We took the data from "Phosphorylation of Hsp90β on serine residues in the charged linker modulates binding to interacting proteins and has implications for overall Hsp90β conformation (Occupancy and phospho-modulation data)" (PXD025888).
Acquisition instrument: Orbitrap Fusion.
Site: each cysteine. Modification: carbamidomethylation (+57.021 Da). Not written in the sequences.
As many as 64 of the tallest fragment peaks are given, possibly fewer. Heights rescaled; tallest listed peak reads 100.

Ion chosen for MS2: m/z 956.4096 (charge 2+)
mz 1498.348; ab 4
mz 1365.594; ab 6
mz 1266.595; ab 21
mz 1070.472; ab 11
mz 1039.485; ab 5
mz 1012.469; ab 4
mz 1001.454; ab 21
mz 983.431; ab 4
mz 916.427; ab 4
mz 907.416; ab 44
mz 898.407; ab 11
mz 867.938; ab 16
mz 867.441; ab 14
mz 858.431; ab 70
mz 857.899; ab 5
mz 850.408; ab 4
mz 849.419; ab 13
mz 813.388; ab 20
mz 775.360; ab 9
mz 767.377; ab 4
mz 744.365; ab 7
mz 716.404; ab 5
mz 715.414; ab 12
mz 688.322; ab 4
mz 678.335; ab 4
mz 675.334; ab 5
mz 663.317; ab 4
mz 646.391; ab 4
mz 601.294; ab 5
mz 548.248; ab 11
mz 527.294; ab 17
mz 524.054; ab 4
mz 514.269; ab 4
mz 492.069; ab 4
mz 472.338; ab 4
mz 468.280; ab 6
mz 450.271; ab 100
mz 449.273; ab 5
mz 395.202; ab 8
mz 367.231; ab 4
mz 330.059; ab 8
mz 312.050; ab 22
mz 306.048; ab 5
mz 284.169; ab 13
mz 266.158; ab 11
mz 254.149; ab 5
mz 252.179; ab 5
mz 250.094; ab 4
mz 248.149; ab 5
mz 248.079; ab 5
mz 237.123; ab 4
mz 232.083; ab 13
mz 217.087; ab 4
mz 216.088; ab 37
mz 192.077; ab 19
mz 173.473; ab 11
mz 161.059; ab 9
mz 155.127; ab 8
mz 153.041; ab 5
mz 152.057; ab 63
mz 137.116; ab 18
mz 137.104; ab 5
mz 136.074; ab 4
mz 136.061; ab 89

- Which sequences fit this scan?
  SR[Label:13C(6)15N(4)]LT[Phospho]PVS[Phospho]PESSSTEEK[Label:13C(6)15N(2)]
Probability correct: 98%
Lower-ranked matches: none close

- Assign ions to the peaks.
  155.13 [y1], 284.17 [y2], 514.27 [y4], 601.29 [y5], 688.32 [y6], 775.36 [y7], 1001.45 [y9], 254.15 [b2], 367.23 [b3], 548.25 [b4], 744.37 [b6], 137.12 [y1-H2O], 266.16 [y2-H2O], 395.20 [y3-H2O], 983.43 [y9-H2O], 1070.47 [y10-H3PO4], 1266.60 [y12-H3PO4], 237.12 [b2-NH3], 450.27 [b4-H3PO4], 646.39 [b6-H3PO4], 813.39 [b7-H3PO4], 1039.49 [b9-H3PO4], 907.42 [p-H3PO4++]